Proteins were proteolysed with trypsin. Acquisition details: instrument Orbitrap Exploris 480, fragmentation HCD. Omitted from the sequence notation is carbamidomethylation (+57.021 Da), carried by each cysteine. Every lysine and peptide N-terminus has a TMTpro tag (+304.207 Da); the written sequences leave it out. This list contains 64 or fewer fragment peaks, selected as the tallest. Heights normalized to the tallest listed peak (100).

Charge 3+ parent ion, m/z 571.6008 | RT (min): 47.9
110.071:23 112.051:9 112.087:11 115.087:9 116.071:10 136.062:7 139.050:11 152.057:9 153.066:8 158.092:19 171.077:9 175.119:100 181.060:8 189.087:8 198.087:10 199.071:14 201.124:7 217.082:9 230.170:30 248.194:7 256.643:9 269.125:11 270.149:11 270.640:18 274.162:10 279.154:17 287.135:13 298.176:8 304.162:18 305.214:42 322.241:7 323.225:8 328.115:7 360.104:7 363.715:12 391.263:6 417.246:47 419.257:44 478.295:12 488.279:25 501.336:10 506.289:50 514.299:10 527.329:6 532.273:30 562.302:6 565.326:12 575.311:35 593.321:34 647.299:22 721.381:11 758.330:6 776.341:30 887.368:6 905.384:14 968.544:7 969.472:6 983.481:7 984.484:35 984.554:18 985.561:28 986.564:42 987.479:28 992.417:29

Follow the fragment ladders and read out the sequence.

The precursor ion at m/z 571.6008 carries charge 3+, so its neutral mass is 1711.781 Da.

y ladder as read from the C-terminus, with water plus a proton (19.018) as the base:
y1 175.119: +156.101 = R
y2 304.162: +129.043 = E
y3 417.246: +113.084 = L/I
y4 532.273: +115.027 = D
y5 647.299: +115.026 = D
y6 776.341: +129.042 = E
y7 905.384: +129.043 = E
y8 992.417: +87.033 = S
Intact peptide (MH+) less the final y ion: 720.37 = a gap that this step does not resolve

b series | from N-terminus | start H+ (1.007):
b1 419.257: +418.250 = N with the terminal +304.21
b2 506.289: +87.032 = S
b3 593.321: +87.032 = S
b4 721.381: +128.060 = Q

The match is the peptide NSSQSEEDDIER. Its calculated mass is 1711.782 Da. Telling L from I takes more than these masses.

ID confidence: 99%
Labelled peaks: 112.09 (Imm-R-NH3); 158.09 (y1-NH3); 175.12 (y1); 189.09 (int. SE-CO); 199.07 (int. SE-H2O); 217.08 (int. SE); 287.14 (y2-NH3); 304.16 (y2); 305.21 (whole tag); 360.10 (int. EDD); 391.26 (a1); 417.25 (y3); 419.26 (b1); 478.30 (a2); 488.28 (b2-H2O); 506.29 (b2); 532.27 (y4); 565.33 (a3); 575.31 (b3-H2O); 593.32 (b3); 647.30 (y5); 721.38 (b4); 758.33 (y6-H2O); 776.34 (y6); 887.37 (y7-H2O); 905.38 (y7); 992.42 (y8)